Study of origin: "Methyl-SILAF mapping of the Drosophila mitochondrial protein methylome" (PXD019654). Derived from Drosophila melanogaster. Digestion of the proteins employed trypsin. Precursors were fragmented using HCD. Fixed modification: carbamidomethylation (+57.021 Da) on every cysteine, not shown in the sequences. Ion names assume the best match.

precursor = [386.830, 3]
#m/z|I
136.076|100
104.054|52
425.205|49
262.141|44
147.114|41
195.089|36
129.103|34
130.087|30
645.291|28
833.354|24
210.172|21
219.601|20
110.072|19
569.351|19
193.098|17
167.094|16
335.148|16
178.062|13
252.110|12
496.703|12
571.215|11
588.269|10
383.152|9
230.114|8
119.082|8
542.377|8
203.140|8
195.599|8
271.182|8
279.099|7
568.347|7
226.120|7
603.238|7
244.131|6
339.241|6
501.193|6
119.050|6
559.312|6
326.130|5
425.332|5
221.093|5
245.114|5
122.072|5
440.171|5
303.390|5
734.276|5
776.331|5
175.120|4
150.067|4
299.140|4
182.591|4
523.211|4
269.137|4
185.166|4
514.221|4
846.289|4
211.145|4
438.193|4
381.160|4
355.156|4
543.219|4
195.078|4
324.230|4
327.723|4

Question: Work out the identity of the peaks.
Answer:
147.114 → y1 +K
262.141 → y2 +D
425.205 → y3 +Y
588.269 → y4 +Y
645.291 → y5 +G
776.331 → y6 +M
833.354 → y7 +G
514.221 → y9++ +GH
326.130 → b3 +MGH
383.152 → b4 +G
571.215 → b6 +MG
734.276 → b7 +Y
129.103 → y1-H2O
130.087 → y1-NH3
244.131 → y2-H2O
245.114 → y2-NH3
440.171 → b8-H2O++
355.156 → a4
543.219 → a6
167.094 → int GH-CO
193.098 → int GY-CO
195.089 → int GH
221.093 → int GY
252.110 → int GHG
279.099 → int YD
104.054 → imm(M)
110.072 → imm(H)
136.076 → imm(Y)

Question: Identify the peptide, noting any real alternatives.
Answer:
1. MGHGMGYYDK (almost certain, 99%)

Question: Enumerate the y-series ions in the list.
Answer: y1, y2, y3, y4, y5, y6, y7 and y9.